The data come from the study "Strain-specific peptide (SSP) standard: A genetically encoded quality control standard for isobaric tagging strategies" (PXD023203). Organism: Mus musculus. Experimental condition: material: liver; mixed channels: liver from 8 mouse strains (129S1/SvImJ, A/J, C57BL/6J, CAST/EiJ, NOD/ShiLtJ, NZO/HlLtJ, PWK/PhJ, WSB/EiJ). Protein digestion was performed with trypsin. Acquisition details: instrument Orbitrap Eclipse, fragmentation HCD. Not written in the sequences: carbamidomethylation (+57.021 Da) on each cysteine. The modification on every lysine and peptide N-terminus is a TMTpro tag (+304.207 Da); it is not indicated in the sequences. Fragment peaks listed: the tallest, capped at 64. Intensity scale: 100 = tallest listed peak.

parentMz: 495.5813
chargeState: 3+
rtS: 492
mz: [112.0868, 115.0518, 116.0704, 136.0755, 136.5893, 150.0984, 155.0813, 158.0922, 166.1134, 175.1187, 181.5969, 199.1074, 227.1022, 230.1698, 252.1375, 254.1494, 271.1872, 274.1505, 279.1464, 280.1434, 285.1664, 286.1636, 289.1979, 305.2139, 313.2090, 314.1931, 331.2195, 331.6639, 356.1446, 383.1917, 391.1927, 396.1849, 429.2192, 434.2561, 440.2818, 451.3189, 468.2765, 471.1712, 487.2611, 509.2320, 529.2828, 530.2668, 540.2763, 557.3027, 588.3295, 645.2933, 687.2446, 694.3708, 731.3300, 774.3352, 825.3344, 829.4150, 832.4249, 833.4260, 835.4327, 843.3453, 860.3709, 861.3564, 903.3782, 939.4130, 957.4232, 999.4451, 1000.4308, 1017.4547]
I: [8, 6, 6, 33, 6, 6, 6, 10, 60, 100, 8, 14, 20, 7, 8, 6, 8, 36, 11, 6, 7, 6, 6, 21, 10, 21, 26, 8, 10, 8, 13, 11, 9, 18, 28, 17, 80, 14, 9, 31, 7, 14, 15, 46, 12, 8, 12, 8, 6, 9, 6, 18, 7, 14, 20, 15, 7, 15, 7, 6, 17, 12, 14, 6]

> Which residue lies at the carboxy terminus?
That is arginine (R).

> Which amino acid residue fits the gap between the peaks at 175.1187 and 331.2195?
The distance between the peaks is 156.1008, which fits the residue mass of arginine (R), 156.1011.

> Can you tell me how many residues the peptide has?
Length: 9 residues.

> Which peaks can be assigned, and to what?
112.09 (immonium R-NH3); 136.08 (immonium Y); 158.09 (y1-NH3); 166.11 (y2 2+); 175.12 (y1); 199.11 (int(PE-CO)); 227.10 (int(PE)); 274.15 (y4 2+); 305.21 (intact tag); 313.21 (y2-H2O); 314.19 (y2-NH3); 331.22 (y2); 331.66 (y5 2+); 356.14 (int(PEE)); 396.18 (y6 2+); 429.22 (y3-NH3); 440.28 (a1); 468.28 (b1); 471.17 (int(PEED)); 509.23 (y8 2+); 529.28 (y4-H2O); 530.27 (y4-NH3); 645.29 (y5-NH3); 687.24 (int(PEEDTD)); 694.37 (b3); 774.34 (y6-NH3); 903.38 (y7-NH3); 999.45 (y8-H2O); 1000.43 (y8-NH3); 1017.45 (y8)

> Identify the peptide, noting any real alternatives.
YPEEDTDRR 99%

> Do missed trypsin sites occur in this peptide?
1, located after R8.

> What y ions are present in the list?
y1, y2, y4, y5, y6 and y8.